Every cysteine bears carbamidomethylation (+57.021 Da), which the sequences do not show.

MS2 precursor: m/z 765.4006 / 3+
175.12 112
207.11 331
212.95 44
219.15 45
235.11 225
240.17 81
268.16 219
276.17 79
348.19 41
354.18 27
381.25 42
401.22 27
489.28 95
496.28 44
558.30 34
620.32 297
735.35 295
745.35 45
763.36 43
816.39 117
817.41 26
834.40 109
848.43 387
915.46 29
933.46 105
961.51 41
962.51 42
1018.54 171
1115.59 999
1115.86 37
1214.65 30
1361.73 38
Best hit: AYLDAGATAVFVPGILDMNVTR (0.99)
Calculated monoisotopic mass: 2293.1777 Da
Error: +1.0 ppm
Matched intensity: 94%
Backbone bonds with an ion: 15 of 21
Measured neutral mass: 2293.180 Da
Order not fixed by the main ion series: A1-Y2, D4-T8, N19-V20
Identified fragments:
175.12 112 y1
207.11 331 a2
212.95 44 none
219.15 45 none
235.11 225 b2
240.17 81 none
268.16 219 internal PGI
276.17 79 y2
348.19 41 b3
354.18 27 none
381.25 42 internal PGIL
401.22 27 internal FVPG
489.28 95 y4
496.28 44 internal PGILD
558.30 34 y10^2+
620.32 297 y5
735.35 295 y6
745.35 45 b8-H2O
763.36 43 b8
816.39 117 b9-H2O
817.41 26 none
834.40 109 b9
848.43 387 y7
915.46 29 b10-H2O
933.46 105 b10
961.51 41 y8
962.51 42 y8 M+1
1018.54 171 y9
1115.59 999 y10
1115.86 37 none
1214.65 30 y11
1361.73 38 y12

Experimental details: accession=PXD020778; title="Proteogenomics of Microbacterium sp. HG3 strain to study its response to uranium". Derived from Microbacterium sp. Digestion enzyme: trypsin. Recorded on Q Exactive HF.